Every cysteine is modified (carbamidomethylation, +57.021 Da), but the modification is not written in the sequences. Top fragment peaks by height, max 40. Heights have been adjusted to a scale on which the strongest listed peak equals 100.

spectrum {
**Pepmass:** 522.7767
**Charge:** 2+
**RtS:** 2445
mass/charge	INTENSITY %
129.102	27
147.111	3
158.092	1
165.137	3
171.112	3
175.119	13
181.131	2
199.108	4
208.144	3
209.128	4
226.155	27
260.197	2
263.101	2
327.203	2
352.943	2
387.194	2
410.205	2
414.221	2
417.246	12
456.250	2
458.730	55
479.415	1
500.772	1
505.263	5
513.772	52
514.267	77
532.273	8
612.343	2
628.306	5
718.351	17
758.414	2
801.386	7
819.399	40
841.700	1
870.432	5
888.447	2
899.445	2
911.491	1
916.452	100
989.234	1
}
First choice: KPTWDLER
Assignment confidence: secure
Alternatives: none
Formula: C47H73N13O14
Calculated mass: 1043.5400 Da
Bonds covered: 6 of 7
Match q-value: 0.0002
Protein: Pre-mRNA-splicing factor cwf18 (cwf18, Q9UU80)
Organism: Schizosaccharomyces pombe
Measured neutral mass: 1043.539 Da
Stretches of unproven order: L6-E7
Fragment matches: 158.092 -> y1-NH3+, 171.112 -> int(PT-CO), 175.119 -> y1+, 199.108 -> int(PT), 208.144 -> b2-H2O+, 209.128 -> b2-NH3+, 226.155 -> b2+, 327.203 -> b3+, 410.205 -> y6++, 417.246 -> y3+, 458.730 -> y7++, 513.772 -> prec-H2O++, 514.267 -> prec-NH3++, 532.273 -> y4+, 628.306 -> b5+, 718.351 -> y5+, 801.386 -> y6-H2O+, 819.399 -> y6+, 870.432 -> b7+, 916.452 -> y7+

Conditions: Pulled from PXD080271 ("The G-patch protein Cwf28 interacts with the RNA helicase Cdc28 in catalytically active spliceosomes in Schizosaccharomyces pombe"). Source species: Schizosaccharomyces pombe. Experimental condition: strain: h- cwf28-TAP::KanMX4; genotype: Cwf28 C-terminally TAP-tagged; material: tandem affinity purification eluate from cells; treatment: bait: Cwf28-TAP; medium: YE + 5S, 32 °C; extract: tandem affinity purification, tryptic digest. The peptides come from proteins digested with trypsin. MS/MS on LTQ Orbitrap Elite, fragmentation by HCD.